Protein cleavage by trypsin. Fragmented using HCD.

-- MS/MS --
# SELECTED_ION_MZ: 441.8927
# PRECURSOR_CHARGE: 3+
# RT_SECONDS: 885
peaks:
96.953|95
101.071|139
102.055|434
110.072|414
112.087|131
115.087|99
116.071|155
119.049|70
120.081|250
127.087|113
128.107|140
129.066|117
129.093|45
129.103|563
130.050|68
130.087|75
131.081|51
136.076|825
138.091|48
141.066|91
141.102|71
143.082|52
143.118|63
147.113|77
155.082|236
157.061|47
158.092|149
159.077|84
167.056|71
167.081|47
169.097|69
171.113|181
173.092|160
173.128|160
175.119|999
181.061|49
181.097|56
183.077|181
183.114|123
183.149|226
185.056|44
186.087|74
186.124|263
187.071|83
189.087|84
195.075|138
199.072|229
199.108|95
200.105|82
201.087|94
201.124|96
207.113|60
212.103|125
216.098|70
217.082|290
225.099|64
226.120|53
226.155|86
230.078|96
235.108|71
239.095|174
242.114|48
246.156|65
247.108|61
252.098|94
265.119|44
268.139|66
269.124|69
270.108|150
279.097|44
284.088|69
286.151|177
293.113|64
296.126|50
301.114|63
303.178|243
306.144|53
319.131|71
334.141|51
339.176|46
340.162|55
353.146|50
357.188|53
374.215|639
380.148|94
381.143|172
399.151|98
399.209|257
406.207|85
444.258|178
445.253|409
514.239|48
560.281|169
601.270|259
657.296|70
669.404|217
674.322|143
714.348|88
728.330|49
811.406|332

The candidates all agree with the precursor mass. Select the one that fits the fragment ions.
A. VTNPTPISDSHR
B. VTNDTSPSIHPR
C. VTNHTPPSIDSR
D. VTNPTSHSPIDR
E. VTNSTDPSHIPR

Candidate A: VTNPTPISDSHR.

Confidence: almost certain, 99%
Peak identities:
ion	m/z
Imm-H	110.072
Imm-R-17	112.087
y1-17	158.092
a2	173.128
y1	175.119
b2-18	183.114
y3(2+)	200.105
b2	201.124
y3	399.209
y7(2+)	406.207
y4	514.239
y5	601.270
y6	714.348
y7	811.406